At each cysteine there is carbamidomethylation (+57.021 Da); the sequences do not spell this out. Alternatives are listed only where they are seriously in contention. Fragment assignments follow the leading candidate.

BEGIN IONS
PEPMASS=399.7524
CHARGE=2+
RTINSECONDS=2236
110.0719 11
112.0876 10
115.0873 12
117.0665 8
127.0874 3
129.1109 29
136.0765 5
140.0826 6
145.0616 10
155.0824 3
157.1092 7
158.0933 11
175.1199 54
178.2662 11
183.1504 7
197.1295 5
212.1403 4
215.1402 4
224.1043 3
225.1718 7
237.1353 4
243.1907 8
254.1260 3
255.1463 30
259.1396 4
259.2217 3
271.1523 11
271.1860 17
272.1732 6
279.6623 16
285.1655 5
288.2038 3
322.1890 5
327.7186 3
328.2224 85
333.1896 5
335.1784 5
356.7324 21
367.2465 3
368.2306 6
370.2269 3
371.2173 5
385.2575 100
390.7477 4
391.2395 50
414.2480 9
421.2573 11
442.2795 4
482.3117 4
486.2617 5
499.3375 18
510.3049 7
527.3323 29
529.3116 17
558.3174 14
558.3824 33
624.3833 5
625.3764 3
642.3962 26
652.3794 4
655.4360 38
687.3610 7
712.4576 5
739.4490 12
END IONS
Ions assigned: 175.1199 is y(1) +R, 272.1732 is y(2) +P, 385.2575 is y(3) +L, 442.2795 is y(4) +G, 529.3116 is y(5) +S, 642.3962 is y(6) +L, 414.2480 is b(4), 527.3323 is b(5) +L, 624.3833 is b(6) +P, 157.1092 is y(1)-H2O, 158.0933 is y(1)-NH3, 255.1463 is y(2)-NH3, 367.2465 is y(3)-H2O, 368.2306 is y(3)-NH3, 510.3049 is b(5)-NH3, 499.3375 is a(5), 390.7477 is prec-H2O++, 391.2395 is prec-NH3++, 117.0665 is internal-SG-CO, 145.0616 is internal-SG, 112.0876 is R-NH3 immonium
Likeliest peptide: RLSGLPR
Confidence in the match: 99%
Other candidates: none in contention
Molecular formula: C34H63N13O9; Calculated mass: 797.4872 Da; Intensity explained: 48%; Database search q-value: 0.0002; Organism: Rhizobium etli; Order taken from the database: none

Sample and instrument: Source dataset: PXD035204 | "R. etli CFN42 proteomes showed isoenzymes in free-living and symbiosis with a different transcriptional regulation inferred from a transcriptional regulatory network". Sample species: Rhizobium etli CFN 42. Cells lysed in urea/CHAPS, reduced, alkylated with IAA, ethanol-precipitated, lysines chemically acetylated, trypsin-digested, SDC removed; nano-LC-MS/MS on Orbitrap, MaxQuant label-free identification. The sample: strain: CFN42; material: bacteroids from root nodules; setting: symbiosis with Phaseolus vulgaris; time: 18 days post-inoculation. Protein digestion was performed with trypsin. Fragment spectra were generated by HCD and measured on LTQ.